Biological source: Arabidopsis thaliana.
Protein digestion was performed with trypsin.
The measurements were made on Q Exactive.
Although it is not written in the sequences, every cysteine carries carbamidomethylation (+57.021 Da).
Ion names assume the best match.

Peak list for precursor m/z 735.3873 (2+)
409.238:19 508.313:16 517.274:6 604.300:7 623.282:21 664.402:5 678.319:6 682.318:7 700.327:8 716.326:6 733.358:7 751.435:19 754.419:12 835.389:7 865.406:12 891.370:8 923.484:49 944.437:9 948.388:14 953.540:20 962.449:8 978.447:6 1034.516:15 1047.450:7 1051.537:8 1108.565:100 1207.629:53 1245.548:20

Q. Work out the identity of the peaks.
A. 409.24 -> y3 +YVK | 508.31 -> y4 +V | 664.40 -> y6 +GV | 751.44 -> y7 +S | 923.48 -> y9 +GD | 1051.54 -> y10 +Q | 1108.57 -> y11 +G | 1207.63 -> y12 +V | 604.30 -> b6 | 962.45 -> b10 | 1034.52 -> y10-NH3 | 517.27 -> y10-H2O++ | 944.44 -> b10-H2O

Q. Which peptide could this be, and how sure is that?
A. VYVGQGDSGVVYVK
P(correct): 0.99
Other candidates: nothing close

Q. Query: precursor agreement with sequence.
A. The m/z calculates to 735.3854, so the error is +2.6 ppm.

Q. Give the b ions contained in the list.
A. b6 and b10.

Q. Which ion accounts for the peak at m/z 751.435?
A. For m/z 751.435, the assignment is y7: the last 7 residues (SGVVYVK), charge 1+.